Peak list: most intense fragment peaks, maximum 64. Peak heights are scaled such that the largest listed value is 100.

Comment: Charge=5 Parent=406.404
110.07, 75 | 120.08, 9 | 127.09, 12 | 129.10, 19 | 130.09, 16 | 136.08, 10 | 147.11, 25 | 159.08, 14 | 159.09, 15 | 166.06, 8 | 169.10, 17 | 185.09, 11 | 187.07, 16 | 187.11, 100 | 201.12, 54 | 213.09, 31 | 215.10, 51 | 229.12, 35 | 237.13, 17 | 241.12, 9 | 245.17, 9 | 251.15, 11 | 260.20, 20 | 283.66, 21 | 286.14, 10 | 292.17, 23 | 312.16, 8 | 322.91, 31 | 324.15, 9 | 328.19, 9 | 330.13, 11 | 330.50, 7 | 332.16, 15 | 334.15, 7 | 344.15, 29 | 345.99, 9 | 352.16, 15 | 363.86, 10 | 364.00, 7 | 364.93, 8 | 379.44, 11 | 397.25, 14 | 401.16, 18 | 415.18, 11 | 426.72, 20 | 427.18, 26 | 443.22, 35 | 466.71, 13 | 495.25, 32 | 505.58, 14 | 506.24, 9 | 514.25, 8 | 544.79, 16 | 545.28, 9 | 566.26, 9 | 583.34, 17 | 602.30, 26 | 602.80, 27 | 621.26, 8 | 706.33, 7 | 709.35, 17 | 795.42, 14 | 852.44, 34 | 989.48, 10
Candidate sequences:
1) VDIDAPDVDVHGPDWHLK 70%
2) VDIN[Deamidated]APDVDVHGPDWHLK 20%
The evidence is split between these peptides.
Fragment annotation, taking the likeliest candidate:
- 147.11: y1
- 260.20: y2
- 397.25: y3
- 583.34: y4
- 292.17: y4^2
- 795.42: y6
- 852.44: y7
- 426.72: y7^2
- 495.25: y8^2
- 330.50: y8^3
- 544.79: y9^2
- 602.30: y10^2
- 709.35: y12^2
- 505.58: y13^3
- 215.10: b2
- 328.19: b3
- 443.22: b4
- 514.25: b5
- 129.10: y1-H2O
- 130.09: y1-NH3
- 283.66: y4-NH3^2
- 187.11: a2
- 159.08: int. DA-CO
- 169.10: int. AP
- 185.09: int. PD-CO
- 187.07: int. DA
- 201.12: int. DI-CO
- 213.09: int. PD
- 229.12: int. DI
- 237.13: int. VH
- 251.15: int. HL
- 312.16: int. PDV
- 324.15: int. WH
- 330.13: int. DVD
- 344.15: int. DID
- 352.16: int. DVH
- 415.18: int. DIDA
- 427.18: int. PDVD
- 110.07: immonium H
- 159.09: immonium W
- 602.80: y10^2 isotope

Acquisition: Organism: Homo sapiens. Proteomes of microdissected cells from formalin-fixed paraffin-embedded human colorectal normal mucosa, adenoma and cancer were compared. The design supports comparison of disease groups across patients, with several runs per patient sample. Sample details: material: colorectal tissue, microdissected cells (FFPE); clinical group: adenoma. Proteins were digested with trypsin. Fragmented using HCD.